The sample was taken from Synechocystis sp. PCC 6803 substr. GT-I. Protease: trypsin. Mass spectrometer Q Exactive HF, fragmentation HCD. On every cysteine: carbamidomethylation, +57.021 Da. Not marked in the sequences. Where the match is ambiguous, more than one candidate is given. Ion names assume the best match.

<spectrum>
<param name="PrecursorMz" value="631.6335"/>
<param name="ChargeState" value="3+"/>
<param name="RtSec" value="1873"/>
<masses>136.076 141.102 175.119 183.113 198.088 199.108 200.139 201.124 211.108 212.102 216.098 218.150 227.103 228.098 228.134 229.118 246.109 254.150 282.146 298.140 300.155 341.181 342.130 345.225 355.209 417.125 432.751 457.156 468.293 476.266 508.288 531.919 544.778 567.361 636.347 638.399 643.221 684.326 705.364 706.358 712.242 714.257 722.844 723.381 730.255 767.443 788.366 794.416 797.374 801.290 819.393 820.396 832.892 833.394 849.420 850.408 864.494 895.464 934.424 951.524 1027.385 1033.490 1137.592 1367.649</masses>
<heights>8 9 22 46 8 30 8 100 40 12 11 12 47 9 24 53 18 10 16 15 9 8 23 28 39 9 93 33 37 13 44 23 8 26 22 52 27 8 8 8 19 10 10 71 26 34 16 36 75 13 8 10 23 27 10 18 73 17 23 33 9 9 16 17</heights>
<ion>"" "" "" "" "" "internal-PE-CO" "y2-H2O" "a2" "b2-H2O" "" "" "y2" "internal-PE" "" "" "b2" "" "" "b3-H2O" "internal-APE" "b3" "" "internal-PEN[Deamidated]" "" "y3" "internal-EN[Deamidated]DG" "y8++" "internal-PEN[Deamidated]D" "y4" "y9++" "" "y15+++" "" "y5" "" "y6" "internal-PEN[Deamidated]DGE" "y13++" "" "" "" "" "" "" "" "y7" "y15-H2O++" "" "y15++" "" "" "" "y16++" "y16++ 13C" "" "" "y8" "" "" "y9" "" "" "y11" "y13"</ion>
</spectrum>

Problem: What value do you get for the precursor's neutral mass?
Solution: Computed: 1891.879 Da. Method: (m/z − 1.00728) × 3.

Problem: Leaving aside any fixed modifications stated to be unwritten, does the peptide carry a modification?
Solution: Yes (deamidation on N6).

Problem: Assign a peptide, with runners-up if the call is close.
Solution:
1) EVAPEN[Deamidated]DGESPEAVIHAK | very likely, 95%